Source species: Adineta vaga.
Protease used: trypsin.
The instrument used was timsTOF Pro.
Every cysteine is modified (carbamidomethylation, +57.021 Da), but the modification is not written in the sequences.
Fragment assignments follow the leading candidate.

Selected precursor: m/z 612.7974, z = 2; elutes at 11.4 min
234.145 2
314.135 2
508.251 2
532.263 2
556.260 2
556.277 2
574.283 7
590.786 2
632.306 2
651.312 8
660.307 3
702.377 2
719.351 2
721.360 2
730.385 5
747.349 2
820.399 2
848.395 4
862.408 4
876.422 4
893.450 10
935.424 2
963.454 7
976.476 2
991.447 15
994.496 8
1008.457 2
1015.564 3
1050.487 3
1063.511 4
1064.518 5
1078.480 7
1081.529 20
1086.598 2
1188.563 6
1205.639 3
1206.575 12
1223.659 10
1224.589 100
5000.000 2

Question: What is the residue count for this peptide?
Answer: The peptide has 10 residues.

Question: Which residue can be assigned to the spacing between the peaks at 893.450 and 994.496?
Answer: Here the gap is 101.046, a match for threonine (T) with its residue mass of 101.048.

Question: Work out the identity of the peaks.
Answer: {"234.145": "y2 +SK", "574.283": "y5 +PNE", "730.385": "y6 +R", "893.450": "y7 +Y", "994.496": "y8 +T", "1081.529": "y9 +S", "651.312": "b5", "862.408": "b7 +PN", "991.447": "b8 +E", "1078.480": "b9 +S", "556.277": "y5-H2O", "876.422": "y7-NH3", "1063.511": "y9-H2O", "532.263": "y9-H2O^2", "314.135": "b3-H2O", "963.454": "a8", "1050.487": "a9", "1224.589": "p", "508.251": "internal-STYR"}

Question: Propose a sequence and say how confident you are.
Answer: [+42.0106]-TSTYRPNESK
ID confidence: secure

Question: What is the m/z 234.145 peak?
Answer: The m/z 234.145 peak is y2, meaning the last 2 residues (SK), charge 1+.